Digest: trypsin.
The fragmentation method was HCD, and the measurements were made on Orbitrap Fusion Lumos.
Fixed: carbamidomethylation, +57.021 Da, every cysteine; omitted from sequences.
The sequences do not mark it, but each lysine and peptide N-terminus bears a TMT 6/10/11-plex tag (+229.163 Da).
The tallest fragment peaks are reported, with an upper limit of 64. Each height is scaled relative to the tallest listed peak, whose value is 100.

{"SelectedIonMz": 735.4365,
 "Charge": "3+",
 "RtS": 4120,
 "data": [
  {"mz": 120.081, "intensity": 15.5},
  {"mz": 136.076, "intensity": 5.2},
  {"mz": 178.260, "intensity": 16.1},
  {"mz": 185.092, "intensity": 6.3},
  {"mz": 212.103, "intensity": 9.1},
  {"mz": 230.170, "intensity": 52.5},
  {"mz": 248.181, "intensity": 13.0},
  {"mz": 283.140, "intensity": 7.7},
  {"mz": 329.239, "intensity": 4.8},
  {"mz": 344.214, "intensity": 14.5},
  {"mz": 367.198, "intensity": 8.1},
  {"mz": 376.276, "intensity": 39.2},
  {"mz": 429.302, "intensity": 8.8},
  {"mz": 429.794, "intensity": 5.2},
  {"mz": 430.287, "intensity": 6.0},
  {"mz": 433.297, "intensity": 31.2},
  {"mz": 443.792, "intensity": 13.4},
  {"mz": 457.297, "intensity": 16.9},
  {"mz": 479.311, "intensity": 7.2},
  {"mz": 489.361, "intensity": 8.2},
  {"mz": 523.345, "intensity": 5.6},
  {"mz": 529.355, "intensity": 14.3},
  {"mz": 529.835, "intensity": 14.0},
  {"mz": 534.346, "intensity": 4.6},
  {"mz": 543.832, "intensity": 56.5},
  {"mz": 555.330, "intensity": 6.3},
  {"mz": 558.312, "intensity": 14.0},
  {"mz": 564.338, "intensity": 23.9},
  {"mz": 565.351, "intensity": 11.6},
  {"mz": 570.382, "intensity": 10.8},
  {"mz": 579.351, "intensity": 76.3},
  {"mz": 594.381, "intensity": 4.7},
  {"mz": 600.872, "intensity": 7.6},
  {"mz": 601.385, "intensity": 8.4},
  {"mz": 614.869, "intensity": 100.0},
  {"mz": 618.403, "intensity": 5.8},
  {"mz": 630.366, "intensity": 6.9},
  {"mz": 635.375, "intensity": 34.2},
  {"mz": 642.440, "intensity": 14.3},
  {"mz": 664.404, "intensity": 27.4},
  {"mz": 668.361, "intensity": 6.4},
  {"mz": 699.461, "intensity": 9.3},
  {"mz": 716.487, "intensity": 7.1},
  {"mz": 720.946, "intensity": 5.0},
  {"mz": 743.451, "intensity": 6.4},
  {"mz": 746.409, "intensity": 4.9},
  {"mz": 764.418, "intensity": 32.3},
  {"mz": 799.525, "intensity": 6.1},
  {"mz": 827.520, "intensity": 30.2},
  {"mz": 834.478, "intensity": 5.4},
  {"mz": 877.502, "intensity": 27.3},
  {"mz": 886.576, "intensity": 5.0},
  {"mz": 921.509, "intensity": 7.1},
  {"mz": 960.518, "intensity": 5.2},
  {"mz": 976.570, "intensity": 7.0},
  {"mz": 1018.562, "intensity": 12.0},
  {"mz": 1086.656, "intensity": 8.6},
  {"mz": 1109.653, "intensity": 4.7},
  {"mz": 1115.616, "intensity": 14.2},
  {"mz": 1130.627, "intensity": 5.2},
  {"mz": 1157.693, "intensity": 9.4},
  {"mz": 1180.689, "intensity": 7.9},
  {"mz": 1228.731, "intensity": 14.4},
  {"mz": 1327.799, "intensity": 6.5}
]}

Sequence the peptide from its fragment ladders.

At charge 3+, a precursor m/z of 735.4365 gives a neutral mass of 2203.288 Da.

Reading from the C-terminal end, the y series starts at water plus a proton (19.018):
y1 376.276: +357.258 = K(+229.16)
y2 433.297: +57.021 = G
y3 564.338: +131.041 = M
y4 635.375: +71.037 = A
y5 764.418: +129.043 = E
y6 877.502: +113.084 = L/I
y7 976.570: +99.068 = V
Step from the final y ion to the whole peptide (MH+): 1227.72 = an open gap

We read the b series from the N-terminus, starting from a proton (1.007):
b? 886.576: +885.569 = an open gap
b? 1086.656: +200.080 = a gap that may be A + E (this step gives no order)
b? 1157.693: +71.037 = A
b? 1228.731: +71.038 = A
b? 1327.799: +99.068 = V

That gives <gap 885.569><gap 200.080>AAVLEAMGK; these steps do not settle the rest. L stands for leucine or isoleucine, which have the same mass.

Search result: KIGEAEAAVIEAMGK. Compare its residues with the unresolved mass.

885.569: (+229.16)-K(+229.16)IGE, 885.569 by calculation
200.080: AE, 200.080 by calculation
The whole peptide comes to 2203.285 Da, against 2203.288 measured.

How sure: high
Peak identities: 230.170 = intact tag | 376.276 = y1 | 433.297 = y2 | 443.792 = b4(2+) | 479.311 = b5(2+) | 543.832 = b6(2+) | 564.338 = y3 | 579.351 = b7(2+) | 614.869 = b8(2+) | 635.375 = y4 | 664.404 = b9(2+) | 720.946 = b10(2+) | 746.409 = y5-H2O | 764.418 = y5 | 877.502 = y6 | 886.576 = b4 | 976.570 = y7 | 1086.656 = b6 | 1157.693 = b7 | 1228.731 = b8 | 1327.799 = b9